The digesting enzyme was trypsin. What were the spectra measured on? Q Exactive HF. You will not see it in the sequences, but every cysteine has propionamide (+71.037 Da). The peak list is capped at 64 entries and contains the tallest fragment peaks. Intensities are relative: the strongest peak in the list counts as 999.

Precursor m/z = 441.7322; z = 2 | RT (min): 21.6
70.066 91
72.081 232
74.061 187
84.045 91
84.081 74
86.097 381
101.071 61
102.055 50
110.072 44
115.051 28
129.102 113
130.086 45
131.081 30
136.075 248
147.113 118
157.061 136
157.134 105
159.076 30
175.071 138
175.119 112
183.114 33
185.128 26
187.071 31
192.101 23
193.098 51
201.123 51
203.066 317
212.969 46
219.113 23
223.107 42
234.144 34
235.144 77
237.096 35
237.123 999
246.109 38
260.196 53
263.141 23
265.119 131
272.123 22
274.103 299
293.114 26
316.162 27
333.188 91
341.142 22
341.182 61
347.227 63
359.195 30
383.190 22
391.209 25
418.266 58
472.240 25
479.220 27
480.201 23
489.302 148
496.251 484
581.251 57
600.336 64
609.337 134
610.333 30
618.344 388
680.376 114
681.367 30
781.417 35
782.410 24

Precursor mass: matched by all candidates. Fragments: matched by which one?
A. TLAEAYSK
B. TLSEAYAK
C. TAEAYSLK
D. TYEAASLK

Select D (TYEAASLK). The matched b and y ions number 4 for A, 3 for B, 5 for C and 9 for D.

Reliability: near certain
Identified fragments:
74.06: a(1)+
84.05: imm(E-H2O)
84.08: imm(K-NH3)
86.10: imm(L/I)
102.06: imm(E)
129.10: y(1)-H2O+
130.09: y(1)-NH3+
131.08: AS-CO internal
136.08: imm(Y)
147.11: y(1)+
159.08: AS internal
201.12: y(4)-NH3++
237.12: a(2)+
260.20: y(2)+
265.12: b(2)+
272.12: EAA internal
293.11: YE internal
347.23: y(3)+
391.21: y(7)++
418.27: y(4)+
489.30: y(5)+
600.34: y(6)-H2O+
618.34: y(6)+
781.42: y(7)+
Probable co-eluting peptide: SDAIYSAR [z=2] - y(1)+ 175.12, b(2)+ 203.07, b(3)+ 274.10, y(3)+ 333.19, y(4)+ 496.25, y(5)+ 609.34, y(6)+ 680.38